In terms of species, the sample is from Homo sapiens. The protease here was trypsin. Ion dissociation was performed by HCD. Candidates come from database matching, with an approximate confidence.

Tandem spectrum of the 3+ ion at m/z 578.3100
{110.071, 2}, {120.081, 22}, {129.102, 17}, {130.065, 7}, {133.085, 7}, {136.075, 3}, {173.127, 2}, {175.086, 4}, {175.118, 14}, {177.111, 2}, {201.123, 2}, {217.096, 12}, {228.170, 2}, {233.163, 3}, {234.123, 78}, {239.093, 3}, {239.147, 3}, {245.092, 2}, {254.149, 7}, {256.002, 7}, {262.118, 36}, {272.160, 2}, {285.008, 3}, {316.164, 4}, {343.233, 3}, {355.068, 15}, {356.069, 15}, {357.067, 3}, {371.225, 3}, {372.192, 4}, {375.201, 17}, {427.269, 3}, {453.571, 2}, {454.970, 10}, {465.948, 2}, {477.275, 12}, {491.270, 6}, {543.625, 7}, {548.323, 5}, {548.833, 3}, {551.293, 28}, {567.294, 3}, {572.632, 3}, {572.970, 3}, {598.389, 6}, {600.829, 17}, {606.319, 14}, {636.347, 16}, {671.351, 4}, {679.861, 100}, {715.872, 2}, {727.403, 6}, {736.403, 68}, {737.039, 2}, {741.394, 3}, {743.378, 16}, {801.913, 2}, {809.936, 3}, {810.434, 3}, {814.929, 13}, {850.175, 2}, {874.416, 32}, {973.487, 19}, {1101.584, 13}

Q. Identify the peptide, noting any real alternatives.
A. NFLSAVKVMHESSKR (very high, 99%)

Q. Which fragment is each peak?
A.
175.118  y1 +R
477.275  y4 +SSK
606.319  y5 +E
743.378  y6 +H
372.192  y6 2+
874.416  y7 +M
973.487  y8 +V
1101.584  y9 +K
551.293  y9 2+
600.829  y10 2+ +V
636.347  y11 2+ +A
679.861  y12 2+ +S
736.403  y13 2+ +L
491.270  y13 3+
809.936  y14 2+ +F
262.118  b2 +NF
375.201  b3 +L
671.351  y12-NH3 2+
727.403  y13-H2O 2+
245.092  b2-NH3
234.123  a2
572.632  prec-NH3 3+
173.127  internal LS-CO
201.123  internal LS
228.170  internal VK
254.149  internal LSA-H2O
272.160  internal LSA
371.225  internal LSAV
110.071  H immonium
120.081  F immonium
572.970  prec-NH3 3+ M+1
810.434  y14 2+ M+1